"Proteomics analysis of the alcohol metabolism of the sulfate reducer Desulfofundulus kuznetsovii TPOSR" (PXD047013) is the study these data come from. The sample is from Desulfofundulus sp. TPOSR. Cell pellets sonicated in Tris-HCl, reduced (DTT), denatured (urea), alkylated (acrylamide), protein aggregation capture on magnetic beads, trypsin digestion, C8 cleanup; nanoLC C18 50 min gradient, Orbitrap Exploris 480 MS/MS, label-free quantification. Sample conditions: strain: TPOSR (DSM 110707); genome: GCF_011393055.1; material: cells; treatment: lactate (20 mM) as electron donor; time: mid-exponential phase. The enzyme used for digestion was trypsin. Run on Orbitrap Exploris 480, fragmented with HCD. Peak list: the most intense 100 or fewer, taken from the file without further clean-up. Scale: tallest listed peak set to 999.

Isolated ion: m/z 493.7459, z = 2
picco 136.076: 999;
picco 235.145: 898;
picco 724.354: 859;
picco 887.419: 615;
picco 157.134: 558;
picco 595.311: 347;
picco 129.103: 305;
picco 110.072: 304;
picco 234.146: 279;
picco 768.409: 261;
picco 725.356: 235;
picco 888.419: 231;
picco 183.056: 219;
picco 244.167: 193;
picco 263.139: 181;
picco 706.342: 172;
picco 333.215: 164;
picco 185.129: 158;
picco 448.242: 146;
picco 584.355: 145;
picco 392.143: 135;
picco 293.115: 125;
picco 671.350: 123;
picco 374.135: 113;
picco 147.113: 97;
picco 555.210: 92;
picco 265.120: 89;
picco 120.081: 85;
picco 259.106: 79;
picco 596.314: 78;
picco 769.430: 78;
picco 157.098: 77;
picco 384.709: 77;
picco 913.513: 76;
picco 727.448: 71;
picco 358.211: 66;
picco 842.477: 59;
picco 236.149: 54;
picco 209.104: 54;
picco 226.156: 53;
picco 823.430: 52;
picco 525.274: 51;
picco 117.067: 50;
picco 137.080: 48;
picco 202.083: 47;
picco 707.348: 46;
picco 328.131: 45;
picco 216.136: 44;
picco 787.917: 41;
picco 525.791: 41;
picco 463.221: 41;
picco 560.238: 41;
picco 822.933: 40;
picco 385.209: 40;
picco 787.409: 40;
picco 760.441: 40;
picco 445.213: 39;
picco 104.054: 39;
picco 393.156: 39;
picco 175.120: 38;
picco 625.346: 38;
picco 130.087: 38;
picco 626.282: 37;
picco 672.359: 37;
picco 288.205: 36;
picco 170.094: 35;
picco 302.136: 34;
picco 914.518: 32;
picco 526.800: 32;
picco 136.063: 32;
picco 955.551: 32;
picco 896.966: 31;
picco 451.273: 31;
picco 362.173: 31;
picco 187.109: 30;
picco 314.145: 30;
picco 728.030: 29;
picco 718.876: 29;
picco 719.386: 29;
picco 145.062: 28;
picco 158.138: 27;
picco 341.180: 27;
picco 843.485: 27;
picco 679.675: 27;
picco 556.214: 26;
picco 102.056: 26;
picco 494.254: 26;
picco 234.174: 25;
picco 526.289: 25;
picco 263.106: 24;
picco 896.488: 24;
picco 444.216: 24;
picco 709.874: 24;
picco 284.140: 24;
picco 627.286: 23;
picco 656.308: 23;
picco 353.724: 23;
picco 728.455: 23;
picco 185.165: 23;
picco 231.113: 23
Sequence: VYEFDVSK (confidence 99%)
Modifications: none
Calculated mass: 985.4757 Da
Precursor error: +1.6 ppm
Bonds covered: 7 of 7
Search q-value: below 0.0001
From protein: 3-isopropylmalate dehydratase large subunit (leuC, A0A1M6E590)
Residues the ladder does not order: none
Peak assignments: 102.056 -> imm(E), 120.081 -> imm(F), 129.103 -> y1-H2O, 130.087 -> y1-NH3, 136.076 -> imm(Y), 137.080 -> imm(Y)+i, 147.113 -> y1, 187.109 -> int(VS), 216.136 -> y2-H2O, 234.146 -> y2, 235.145 -> a2, 236.149 -> a2+i, 263.106 -> int(FD), 263.139 -> b2, 265.120 -> int(YE-CO), 293.115 -> int(YE), 302.136 -> int(DVS), 333.215 -> y3, 362.173 -> int(FDV), 444.216 -> y7^2, 448.242 -> y4, 555.210 -> int(YEFD), 556.214 -> int(YEFD)+i, 595.311 -> y5, 596.314 -> y5+i, 706.342 -> y6-H2O, 707.348 -> y6-H2O+i, 724.354 -> y6, 725.356 -> y6+i, 887.419 -> y7, 888.419 -> y7+i
Probably co-isolated: AIVGSNMFAHESGIHADGALKNPK, charge 5, m/z 493.66; its peaks: 185.129 -> b2, 244.167 -> y2, 358.211 -> y3, 727.448 -> y7, 842.477 -> y8, 913.513 -> y9